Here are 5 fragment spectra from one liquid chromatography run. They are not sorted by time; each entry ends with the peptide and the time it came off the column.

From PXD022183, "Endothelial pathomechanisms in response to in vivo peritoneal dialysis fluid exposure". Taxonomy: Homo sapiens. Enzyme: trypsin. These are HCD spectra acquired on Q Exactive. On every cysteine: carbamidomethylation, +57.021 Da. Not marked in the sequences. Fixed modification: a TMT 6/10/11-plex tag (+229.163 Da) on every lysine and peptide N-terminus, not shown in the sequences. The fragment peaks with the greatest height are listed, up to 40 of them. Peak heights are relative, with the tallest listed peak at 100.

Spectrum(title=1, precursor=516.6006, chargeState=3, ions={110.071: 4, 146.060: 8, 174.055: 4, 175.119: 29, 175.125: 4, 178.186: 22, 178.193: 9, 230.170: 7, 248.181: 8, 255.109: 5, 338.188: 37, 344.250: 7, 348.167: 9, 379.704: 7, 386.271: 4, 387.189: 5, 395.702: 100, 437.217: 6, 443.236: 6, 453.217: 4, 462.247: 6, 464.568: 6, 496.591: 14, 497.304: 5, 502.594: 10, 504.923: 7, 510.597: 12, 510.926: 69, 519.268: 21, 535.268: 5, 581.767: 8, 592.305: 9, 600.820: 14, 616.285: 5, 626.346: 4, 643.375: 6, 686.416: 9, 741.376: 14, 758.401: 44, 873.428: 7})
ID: RGAEDDRGPW(+3.99)R, fairly confident
Labelled peaks: 175.119 [y1+ +R]; 462.247 [y3+ +PW(+3.99)]; 519.268 [y4+ +G]; 338.188 [y5++ +R]; 395.702 [y6++ +D]; 453.217 [y7++ +D]; 581.767 [y10++ +GAE]; 386.271 [b1+ +R]; 643.375 [b4+ +GAE]; 758.401 [b5+ +D]; 379.704 [b5++]; 873.428 [b6+ +D]; 437.217 [b6++]; 592.305 [b9++ +RGP]; 348.167 [y2-NH3+]; 387.189 [y6-NH3++]; 497.304 [b3-NH3+]; 626.346 [b4-NH3+]; 741.376 [b5-NH3+]; 535.268 [b8-NH3++]; 510.597 [parent-H2O+++]; 510.926 [parent-NH3+++]; 230.170 [intact tag]
RT: 28.5 min

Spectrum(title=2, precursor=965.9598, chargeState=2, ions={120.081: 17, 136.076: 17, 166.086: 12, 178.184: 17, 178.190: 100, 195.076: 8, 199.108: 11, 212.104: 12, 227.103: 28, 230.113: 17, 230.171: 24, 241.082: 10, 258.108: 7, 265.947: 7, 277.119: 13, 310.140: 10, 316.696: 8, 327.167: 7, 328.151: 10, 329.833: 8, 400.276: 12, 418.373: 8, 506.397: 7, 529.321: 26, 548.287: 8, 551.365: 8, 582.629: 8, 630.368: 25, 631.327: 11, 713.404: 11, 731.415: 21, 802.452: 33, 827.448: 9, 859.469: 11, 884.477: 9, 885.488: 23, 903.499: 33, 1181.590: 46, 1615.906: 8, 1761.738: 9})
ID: GLETTATYDPETQEF, confident
Labelled peaks: 166.086 [y1+ +F]; 400.276 [b2+ +GL]; 529.321 [b3+ +E]; 630.368 [b4+ +T]; 731.415 [b5+ +T]; 802.452 [b6+ +A]; 903.499 [b7+ +T]; 1181.590 [b9+ +YD]; 277.119 [y2-H2O+]; 713.404 [b5-H2O+]; 885.488 [b7-H2O+]; 199.108 [PE-CO internal]; 212.104 [TQ-H2O internal]; 227.103 [PE internal]; 230.113 [TQ internal]; 258.108 [QE internal]; 310.140 [PET-H2O internal]; 328.151 [PET internal]; 120.081 [immonium F]; 136.076 [immonium Y]; 230.171 [intact tag]
RT: 82.5 min

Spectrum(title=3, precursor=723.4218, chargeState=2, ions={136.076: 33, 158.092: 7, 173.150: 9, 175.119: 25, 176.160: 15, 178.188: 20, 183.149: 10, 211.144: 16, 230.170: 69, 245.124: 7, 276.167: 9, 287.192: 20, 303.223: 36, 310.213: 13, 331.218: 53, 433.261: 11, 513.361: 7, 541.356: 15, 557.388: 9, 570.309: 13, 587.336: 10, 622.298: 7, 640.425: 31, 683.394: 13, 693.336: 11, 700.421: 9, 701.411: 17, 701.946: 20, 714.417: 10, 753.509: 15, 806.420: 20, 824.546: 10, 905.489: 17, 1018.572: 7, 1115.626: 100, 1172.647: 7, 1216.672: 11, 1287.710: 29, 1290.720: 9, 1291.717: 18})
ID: TPLVLATQMSR, confident
Labelled peaks: 175.119 [y1+ +R]; 622.298 [y5+]; 693.336 [y6+ +A]; 806.420 [y7+ +L]; 905.489 [y8+ +V]; 1018.572 [y9+ +L]; 1115.626 [y10+ +P]; 331.218 [b1+ +T]; 541.356 [b3+ +PL]; 640.425 [b4+ +V]; 753.509 [b5+ +L]; 824.546 [b6+ +A]; 158.092 [y1-NH3+]; 245.124 [y2-NH3+]; 303.223 [a1+]; 513.361 [a3+]; 714.417 [parent-H2O++]; 183.149 [PL-CO internal]; 211.144 [PL internal]; 310.213 [PLV internal]; 230.170 [intact tag]
RT: 83.8 min

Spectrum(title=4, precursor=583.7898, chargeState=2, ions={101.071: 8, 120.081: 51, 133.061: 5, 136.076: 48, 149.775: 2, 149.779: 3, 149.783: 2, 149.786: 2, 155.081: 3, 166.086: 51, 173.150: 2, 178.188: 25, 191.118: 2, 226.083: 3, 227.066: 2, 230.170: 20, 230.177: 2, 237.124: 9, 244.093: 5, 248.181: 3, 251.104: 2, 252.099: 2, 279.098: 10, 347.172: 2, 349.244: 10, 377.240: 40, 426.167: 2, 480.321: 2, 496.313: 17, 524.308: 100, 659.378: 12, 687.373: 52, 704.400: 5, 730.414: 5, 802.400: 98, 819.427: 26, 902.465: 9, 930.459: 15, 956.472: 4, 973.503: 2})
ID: FFYDQAF, confident
Labelled peaks: 166.086 [y1+ +F]; 237.124 [y2+ +A]; 377.240 [b1+ +F]; 524.308 [b2+ +F]; 687.373 [b3+ +Y]; 802.400 [b4+ +D]; 930.459 [b5+ +Q]; 347.172 [y3-H2O+]; 349.244 [a1+]; 496.313 [a2+]; 659.378 [a3+]; 902.465 [a5+]; 244.093 [DQ internal]; 251.104 [YD-CO internal]; 279.098 [YD internal]; 426.167 [FYD internal]; 101.071 [immonium Q]; 120.081 [immonium F]; 136.076 [immonium Y]; 230.170 [intact tag]
RT: 99.6 min

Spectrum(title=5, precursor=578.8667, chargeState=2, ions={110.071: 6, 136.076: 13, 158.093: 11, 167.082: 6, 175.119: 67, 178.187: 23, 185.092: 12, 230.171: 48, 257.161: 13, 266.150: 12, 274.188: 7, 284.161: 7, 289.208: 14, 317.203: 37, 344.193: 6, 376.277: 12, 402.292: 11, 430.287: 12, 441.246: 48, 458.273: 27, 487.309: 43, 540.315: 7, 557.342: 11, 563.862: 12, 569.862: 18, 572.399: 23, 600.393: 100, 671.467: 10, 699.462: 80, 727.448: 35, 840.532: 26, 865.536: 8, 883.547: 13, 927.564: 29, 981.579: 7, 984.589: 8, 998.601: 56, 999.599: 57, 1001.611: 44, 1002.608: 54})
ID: SIGIVPSVR, confident
Labelled peaks: 175.119 [y1+ +R]; 274.188 [y2+ +V]; 458.273 [y4+ +PS]; 557.342 [y5+ +V]; 727.448 [y7+ +GI]; 840.532 [y8+ +I]; 317.203 [b1+ +S]; 430.287 [b2+ +I]; 487.309 [b3+ +G]; 600.393 [b4+ +I]; 699.462 [b5+ +V]; 883.547 [b7+ +PS]; 158.093 [y1-NH3+]; 257.161 [y2-NH3+]; 344.193 [y3-NH3+]; 441.246 [y4-NH3+]; 540.315 [y5-NH3+]; 865.536 [b7-H2O+]; 289.208 [a1+]; 402.292 [a2+]; 572.399 [a4+]; 671.467 [a5+]; 569.862 [parent-H2O++]; 167.082 [PS-H2O internal]; 185.092 [PS internal]; 266.150 [VPS-H2O internal]; 284.161 [VPS internal]; 230.171 [intact tag]
RT: 71.3 min